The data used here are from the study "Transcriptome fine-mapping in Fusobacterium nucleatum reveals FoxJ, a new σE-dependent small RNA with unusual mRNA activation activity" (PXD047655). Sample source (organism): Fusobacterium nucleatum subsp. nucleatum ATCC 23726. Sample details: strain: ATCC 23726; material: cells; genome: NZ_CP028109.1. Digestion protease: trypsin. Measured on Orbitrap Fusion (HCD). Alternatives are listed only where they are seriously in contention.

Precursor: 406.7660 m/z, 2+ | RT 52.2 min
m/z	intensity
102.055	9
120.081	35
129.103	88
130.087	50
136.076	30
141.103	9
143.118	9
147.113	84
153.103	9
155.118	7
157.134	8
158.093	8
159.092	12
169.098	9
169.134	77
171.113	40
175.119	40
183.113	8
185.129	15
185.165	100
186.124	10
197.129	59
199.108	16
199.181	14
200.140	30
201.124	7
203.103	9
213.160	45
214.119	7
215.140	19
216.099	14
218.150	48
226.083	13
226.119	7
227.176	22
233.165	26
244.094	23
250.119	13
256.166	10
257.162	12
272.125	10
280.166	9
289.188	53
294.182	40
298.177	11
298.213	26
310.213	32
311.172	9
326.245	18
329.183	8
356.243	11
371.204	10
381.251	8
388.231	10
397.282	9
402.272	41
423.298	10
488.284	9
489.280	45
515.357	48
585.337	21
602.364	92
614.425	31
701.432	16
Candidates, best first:
#1 TPVILAAK, 99%
Molecular formula: C38H69N9O10
Monoisotopic mass: 811.5167 Da
Explained intensity: 41%
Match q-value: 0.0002
From protein: Ankyrin repeat protein (HMPREF0397_0783, D5RC48)
Residues whose order the peaks leave open: none
Ion assignments: 147.11 y1, 218.15 y2, 289.19 y3, 402.27 y4, 515.36 y5, 614.43 y6, 356.24 y7 2+, 199.11 b2, 298.18 b3, 129.10 y1-H2O, 130.09 y1-NH3, 200.14 y2-H2O, 201.12 y2-NH3, 280.17 b3-H2O, 171.11 a2, 256.17 internal LAA, 298.21 internal ILA, 310.21 internal PVI, 326.25 internal VIL, 397.28 internal VILA, 423.30 internal PVIL